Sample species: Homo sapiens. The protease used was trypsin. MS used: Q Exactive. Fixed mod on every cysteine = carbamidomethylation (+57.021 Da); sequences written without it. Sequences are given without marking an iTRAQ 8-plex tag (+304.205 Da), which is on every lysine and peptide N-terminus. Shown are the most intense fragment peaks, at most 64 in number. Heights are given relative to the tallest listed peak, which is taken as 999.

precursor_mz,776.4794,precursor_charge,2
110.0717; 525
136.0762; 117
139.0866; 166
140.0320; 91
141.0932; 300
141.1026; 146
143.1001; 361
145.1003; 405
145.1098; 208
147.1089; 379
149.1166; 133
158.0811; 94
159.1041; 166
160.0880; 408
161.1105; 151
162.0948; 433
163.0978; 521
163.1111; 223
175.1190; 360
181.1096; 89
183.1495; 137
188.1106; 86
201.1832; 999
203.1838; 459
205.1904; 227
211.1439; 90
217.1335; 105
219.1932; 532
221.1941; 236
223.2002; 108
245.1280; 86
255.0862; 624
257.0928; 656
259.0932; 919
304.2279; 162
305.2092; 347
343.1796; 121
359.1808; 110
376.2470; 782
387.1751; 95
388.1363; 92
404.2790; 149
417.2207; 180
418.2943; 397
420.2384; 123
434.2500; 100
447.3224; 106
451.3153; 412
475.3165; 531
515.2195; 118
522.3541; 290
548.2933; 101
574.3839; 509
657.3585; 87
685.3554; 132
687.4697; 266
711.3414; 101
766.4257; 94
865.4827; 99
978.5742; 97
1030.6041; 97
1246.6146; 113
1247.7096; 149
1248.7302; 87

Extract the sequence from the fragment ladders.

The neutral mass calculated from the precursor m/z 776.4794 and charge 2+ is 1550.944 Da.

Reading from the C-terminal end, the y series starts at water plus a proton (19.018):
y1 451.3153: +432.2975 = K(+304.21)
y2 522.3541: +71.0388 = A
y4 766.4257: +244.0716 = a gap that fits D + E, or M(+15.99) + P (order open)
y5 865.4827: +99.0570 = V
y6 978.5742: +113.0915 = L/I
From the last y ion to the intact peptide (MH+): 573.38 = a gap that fits L/I + R, after taking off the terminal +304.21 (order open)

From a start of one proton (1.007), the b ions read from the N-terminal end:
b1 376.2470: +375.2397 = A with the terminal +304.21
b2 475.3165: +99.0695 = V
b3 574.3839: +99.0674 = V
b4 687.4697: +113.0858 = L/I
b? 1030.6041: +343.1344 = an unresolved gap
The whole peptide (MH+ - H2O) lies 503.34 above the last b ion, matching a gap that fits A + K(+304.21) (order open)

The steps fix AVVLV(244.0716 Da)AK, where a mass stands for residues that they leave open. Leu and Ile weigh the same, so both are written L.

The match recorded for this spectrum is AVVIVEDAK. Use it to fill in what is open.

Gap 244.0716 -> ED (244.070)
Calculated mass 1550.949 Da; observed 1550.944 Da.

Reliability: very high
What each peak is:
b1: 376.25
b2: 475.32
b3: 574.38
y1: 451.32
cleaved tag: 305.21
y2: 522.35
b4: 687.47
a2: 447.32
y5: 865.48
y6: 978.57
b7: 1030.60
y4: 766.43